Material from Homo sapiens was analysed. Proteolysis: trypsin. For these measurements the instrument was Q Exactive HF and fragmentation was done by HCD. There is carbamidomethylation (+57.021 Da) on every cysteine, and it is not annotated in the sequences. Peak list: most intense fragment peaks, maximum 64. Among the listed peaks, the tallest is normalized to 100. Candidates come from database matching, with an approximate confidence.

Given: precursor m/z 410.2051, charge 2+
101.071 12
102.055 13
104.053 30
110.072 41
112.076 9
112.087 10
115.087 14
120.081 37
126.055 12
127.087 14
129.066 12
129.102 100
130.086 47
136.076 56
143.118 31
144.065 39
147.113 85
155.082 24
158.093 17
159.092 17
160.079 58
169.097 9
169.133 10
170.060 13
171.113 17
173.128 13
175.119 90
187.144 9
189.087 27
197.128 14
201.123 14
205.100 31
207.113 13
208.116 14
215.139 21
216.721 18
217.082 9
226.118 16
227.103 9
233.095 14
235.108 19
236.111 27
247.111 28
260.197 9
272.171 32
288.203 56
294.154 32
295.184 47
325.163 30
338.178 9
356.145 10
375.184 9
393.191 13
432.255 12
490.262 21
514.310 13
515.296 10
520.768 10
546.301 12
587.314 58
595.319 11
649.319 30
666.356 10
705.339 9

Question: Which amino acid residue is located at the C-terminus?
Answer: R = arginine.

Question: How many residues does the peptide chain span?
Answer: Its length is 7 residues.

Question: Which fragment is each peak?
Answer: 175.12 (y1) | 288.20 (y2) | 490.26 (y4) | 587.31 (y5) | 233.10 (b2) | 158.09 (y1-NH3) | 205.10 (a2) | 104.05 (immonium M) | 112.09 (immonium R-NH3)

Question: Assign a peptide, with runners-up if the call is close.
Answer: MTPSDLR (0.95)

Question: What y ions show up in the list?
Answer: y1, y2, y4 and y5.

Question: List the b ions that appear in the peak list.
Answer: b2.

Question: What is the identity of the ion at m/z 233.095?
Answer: Peak m/z 233.095 -> b2: the first 2 residues (MT), charge 1+.

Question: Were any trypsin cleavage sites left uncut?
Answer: The peptide contains none.